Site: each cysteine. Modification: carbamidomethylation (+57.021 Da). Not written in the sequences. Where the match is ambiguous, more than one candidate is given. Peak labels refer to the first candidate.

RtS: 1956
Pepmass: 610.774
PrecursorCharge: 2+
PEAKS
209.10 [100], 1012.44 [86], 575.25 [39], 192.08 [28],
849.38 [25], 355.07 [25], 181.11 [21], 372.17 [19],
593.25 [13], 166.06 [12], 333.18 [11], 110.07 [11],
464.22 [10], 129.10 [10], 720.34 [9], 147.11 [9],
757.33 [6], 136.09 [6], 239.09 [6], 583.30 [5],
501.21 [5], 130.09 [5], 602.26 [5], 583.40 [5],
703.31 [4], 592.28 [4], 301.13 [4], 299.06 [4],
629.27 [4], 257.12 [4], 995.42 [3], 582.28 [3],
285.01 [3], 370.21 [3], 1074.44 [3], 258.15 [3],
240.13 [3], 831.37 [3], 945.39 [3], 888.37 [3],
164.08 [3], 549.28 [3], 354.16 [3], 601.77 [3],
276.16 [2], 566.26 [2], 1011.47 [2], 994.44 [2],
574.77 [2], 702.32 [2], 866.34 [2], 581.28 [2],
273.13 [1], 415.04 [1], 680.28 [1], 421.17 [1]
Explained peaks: 147.11: y_1 +K | 276.16: y_2 +Q(deam) | 333.18: y_3 +G | 464.22: y_4 +M | 592.28: y_5 +Q | 720.34: y_6 +Q | 849.38: y_7 +E | 1012.44: y_8 +Y | 575.25: y_9^2+ +H | 209.10: b_2 +AH | 372.17: b_3 +Y | 501.21: b_4 +E | 629.27: b_5 +Q | 757.33: b_6 +Q | 888.37: b_7 +M | 945.39: b_8 +G | 1074.44: b_9 +Q(deam) | 129.10: y_1-H2O | 130.09: y_1-NH3 | 258.15: y_2-H2O | 703.31: y_6-NH3 | 831.37: y_7-H2O | 994.44: y_8-H2O | 995.42: y_8-NH3 | 566.26: y_9-H2O^2+ | 354.16: b_3-H2O | 181.11: a_2 | 601.77: parent-H2O^2+ | 602.26: parent-NH3^2+ | 257.12: int QQ | 273.13: int HY-CO | 301.13: int HY | 421.17: int YEQ | 110.07: Imm-H
Putative peptide: AHYEQQMGQ(deam)K (confidence 99%)
Formula: C51H77N15O18S | Monoisotopic mass: 1219.5292 Da | Cleavages seen: 9 of 9 | Precursor neutral mass: 1219.533 Da | Order not fixed by the main ion series: none

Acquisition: The sample under study is from Homo sapiens. Fragmentation by HCD.